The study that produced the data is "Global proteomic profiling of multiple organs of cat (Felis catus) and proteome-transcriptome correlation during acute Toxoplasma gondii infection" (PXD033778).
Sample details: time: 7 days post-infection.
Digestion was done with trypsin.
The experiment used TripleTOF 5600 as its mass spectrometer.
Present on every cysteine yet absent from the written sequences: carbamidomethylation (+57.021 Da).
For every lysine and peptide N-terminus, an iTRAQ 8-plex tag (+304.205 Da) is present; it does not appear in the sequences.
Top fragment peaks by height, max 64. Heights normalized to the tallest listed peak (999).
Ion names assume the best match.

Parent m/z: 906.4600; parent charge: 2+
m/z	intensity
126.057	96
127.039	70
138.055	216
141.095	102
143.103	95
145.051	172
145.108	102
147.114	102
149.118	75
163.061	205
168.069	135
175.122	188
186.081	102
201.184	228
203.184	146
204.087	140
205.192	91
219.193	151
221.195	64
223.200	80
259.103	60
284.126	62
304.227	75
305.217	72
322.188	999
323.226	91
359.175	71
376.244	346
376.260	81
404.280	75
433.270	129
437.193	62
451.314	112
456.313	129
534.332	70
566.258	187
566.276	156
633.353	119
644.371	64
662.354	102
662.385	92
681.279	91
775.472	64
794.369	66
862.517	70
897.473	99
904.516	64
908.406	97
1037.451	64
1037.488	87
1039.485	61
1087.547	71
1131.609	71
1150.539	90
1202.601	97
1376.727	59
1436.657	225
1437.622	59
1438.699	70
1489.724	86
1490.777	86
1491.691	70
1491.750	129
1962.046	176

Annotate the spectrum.
175.122 -> y1, 322.188 -> y2, 376.244 -> b1, 433.270 -> b2, 566.258 -> y4, 644.371 -> b4-H2O, 662.385 -> b4, 681.279 -> y5, 775.472 -> b5, 794.369 -> y6, 904.516 -> b6, 908.406 -> y7, 1037.451 -> y8, 1131.609 -> b8, 1150.539 -> y9, 1436.657 -> y12

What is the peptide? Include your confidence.
AGTQIENIDEDFR [high]